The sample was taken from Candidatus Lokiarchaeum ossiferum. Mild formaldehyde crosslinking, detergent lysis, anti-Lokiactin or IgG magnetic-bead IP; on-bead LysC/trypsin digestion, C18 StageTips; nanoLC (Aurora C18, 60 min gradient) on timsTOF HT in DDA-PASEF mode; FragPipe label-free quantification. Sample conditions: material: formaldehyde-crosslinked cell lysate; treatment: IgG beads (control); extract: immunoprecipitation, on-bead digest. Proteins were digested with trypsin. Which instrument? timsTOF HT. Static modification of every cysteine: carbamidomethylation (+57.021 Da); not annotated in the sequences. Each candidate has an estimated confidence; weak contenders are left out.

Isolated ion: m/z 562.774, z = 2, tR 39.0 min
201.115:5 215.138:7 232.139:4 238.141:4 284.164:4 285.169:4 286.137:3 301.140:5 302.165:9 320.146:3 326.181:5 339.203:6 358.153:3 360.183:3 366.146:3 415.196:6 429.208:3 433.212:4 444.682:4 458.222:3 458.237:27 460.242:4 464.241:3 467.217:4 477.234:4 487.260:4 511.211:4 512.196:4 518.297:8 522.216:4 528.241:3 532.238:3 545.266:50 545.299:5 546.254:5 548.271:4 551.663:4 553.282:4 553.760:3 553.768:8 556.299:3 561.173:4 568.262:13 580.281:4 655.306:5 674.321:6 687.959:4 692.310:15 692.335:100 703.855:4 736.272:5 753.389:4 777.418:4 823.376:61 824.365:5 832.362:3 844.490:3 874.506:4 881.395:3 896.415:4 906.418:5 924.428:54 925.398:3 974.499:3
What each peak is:
  232.139 y2 +GR
  458.237 y4 +PE
  545.266 y5 +S
  692.335 y6 +F
  823.376 y7 +M
  924.428 y8 +T
  433.212 b4
  580.281 b5 +F
  528.241 y5-NH3
  674.321 y6-H2O
  906.418 y8-H2O
  284.164 b3-H2O
  415.196 b4-H2O
  553.768 prec-H2O²⁺
  215.138 int LT
  366.146 int MFS
Peptide matches:
1) SLTMFSPEGR (firm)
Theoretical neutral mass: 1123.5332 Da; Bond coverage: 6 of 9; Taxon: Candidatus Lokiarchaeum; Precursor neutral mass: 1123.533 Da; Order taken from the database: S1-L2, P7-E8, G9-R10